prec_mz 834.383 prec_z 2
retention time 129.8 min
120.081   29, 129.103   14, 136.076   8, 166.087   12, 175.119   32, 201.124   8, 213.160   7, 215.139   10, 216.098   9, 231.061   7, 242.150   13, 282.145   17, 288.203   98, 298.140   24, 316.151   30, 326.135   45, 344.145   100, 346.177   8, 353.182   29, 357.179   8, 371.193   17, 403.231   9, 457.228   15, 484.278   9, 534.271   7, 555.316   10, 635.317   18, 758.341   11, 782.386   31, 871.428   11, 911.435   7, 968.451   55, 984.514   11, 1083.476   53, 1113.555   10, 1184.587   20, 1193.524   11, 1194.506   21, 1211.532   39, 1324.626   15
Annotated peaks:
| m/z | ion |
|---|---|
| 175.119 | y1 +R |
| 288.203 | y2 +L |
| 403.231 | y3 +D |
| 534.271 | y4 +M |
| 635.317 | y5 +T |
| 782.386 | y6 +F |
| 911.435 | y7 +E |
| 968.451 | y8 +G |
| 1083.476 | y9 +D |
| 1211.532 | y10 +Q |
| 1324.626 | y11 +L |
| 231.061 | b2 +(+27.99)-DS |
| 344.145 | b3 +L |
| 457.228 | b4 +L |
| 1193.524 | y10-18 |
| 1194.506 | y10-17 |
| 326.135 | b3-18 |
| 316.151 | a3 |
| 201.124 | internal SL |
| 242.150 | internal LQ |
| 357.179 | internal LQD |
| 120.081 | immonium F |
Top candidate: (+27.99)-DSLLQDGEFTMDLR, probability 0.85 or none of these, probability 0.15
Mods: formylation on the N-terminus | Calculated mass: 1666.7509 Da | Matched intensity: 73% | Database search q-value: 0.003 | Source protein: Profilin-1 (Pfn1, P62962) | Location: 76-89 | Protein's organism: Mus musculus | Neutral mass: 1666.751 Da | Order taken from the database: D1-S2

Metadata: The biological material was derived from Mus musculus. Experimental condition: genotype: wild type. The proteins had been digested by trypsin. Dissociation method: HCD.